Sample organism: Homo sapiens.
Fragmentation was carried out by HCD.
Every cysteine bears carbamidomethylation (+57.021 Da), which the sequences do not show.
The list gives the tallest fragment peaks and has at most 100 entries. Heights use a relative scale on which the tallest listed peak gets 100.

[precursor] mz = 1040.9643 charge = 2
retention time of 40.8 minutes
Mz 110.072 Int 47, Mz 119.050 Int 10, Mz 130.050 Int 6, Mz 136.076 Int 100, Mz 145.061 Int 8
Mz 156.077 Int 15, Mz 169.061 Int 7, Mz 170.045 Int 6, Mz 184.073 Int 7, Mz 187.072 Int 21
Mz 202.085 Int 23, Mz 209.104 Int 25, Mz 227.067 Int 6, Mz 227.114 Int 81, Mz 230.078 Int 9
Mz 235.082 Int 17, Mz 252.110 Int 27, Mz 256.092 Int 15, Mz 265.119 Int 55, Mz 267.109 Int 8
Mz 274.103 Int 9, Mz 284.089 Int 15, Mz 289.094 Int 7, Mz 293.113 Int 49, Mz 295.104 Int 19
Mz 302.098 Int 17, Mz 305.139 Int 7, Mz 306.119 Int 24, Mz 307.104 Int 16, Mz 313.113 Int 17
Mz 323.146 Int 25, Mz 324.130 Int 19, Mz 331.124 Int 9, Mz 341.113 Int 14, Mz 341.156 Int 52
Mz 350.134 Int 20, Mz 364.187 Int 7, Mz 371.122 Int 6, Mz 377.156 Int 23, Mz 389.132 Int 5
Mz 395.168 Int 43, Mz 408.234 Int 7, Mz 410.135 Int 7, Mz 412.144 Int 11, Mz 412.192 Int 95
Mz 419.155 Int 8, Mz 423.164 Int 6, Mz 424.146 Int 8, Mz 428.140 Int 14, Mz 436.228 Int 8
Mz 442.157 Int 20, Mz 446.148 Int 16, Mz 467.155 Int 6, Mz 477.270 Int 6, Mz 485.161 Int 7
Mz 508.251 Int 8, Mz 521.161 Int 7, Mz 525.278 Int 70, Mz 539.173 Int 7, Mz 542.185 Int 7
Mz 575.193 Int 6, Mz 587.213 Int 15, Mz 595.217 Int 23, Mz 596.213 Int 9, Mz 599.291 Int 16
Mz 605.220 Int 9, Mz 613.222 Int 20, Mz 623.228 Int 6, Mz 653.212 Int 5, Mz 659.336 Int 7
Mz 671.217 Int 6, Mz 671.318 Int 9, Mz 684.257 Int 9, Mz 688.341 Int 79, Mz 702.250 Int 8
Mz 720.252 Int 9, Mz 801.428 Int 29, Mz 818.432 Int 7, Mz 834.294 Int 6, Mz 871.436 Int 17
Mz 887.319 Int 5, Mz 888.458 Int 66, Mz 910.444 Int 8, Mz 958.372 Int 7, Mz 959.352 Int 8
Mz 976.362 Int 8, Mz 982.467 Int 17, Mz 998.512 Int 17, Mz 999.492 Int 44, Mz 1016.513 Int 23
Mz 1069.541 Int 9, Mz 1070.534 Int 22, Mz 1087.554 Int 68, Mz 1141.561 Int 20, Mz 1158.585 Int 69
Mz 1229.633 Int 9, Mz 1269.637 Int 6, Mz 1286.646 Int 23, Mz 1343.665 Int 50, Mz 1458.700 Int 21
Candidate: YEGSGEDGGAAAQSLYIANHA, confident, 99%
PTMs: none
Molecular formula: C88H129N25O34
Calculated monoisotopic mass: 2079.9134 Da
Precursor error: +0.3 ppm
Share of listed intensity explained: 73%
Source protein: Fructose-bisphosphate aldolase C (ALDOC, P09972)
Protein positions: 343-363
Residues the ladder does not order: Y1-E2, S4-E6, H20-A21
Fragment assignments: 136.076 immonium Y | 412.192 y4 | 227.114 y2 | 688.341 y6 | 525.278 y5 | 1158.585 y11 | 1087.554 y10 | 888.458 y8 | 265.119 a2 | 341.156 y3 | 1343.665 y14 | 293.113 b2 | 110.072 immonium H | 999.492 y9-NH3 | 395.168 y4-NH3 | 801.428 y7 | 252.110 int. NH | 323.146 y3-H2O | 209.104 y2-H2O | 1016.513 y9 | 1286.646 y13 | 1070.534 y10-NH3 | 187.072 int. EG | 1458.700 y15 | 350.134 b3 | 1141.561 y11-NH3 | 324.130 y3-NH3 | 998.512 y9-H2O | 302.098 int. GED | 871.436 y8-NH3 | 284.089 int. GED-H2O | 256.092 int. EGS-H2O | 671.318 y6-NH3 | 720.252 b7-H2O | 331.124 int. EGSG | 605.220 b6-H2O | 230.078 int. DGG | 1229.633 y12 | 274.103 int. EGS | 1069.541 y10-H2O | 145.061 int. GS | 508.251 y5-NH3 | 419.155 b4-H2O | 436.228 int. IANH | 976.362 b11-H2O | 364.187 int. SLY | 169.061 int. EG-H2O | 623.228 b6 | 834.294 b9-H2O | 477.270 int. SLYI | 389.132 int. SGED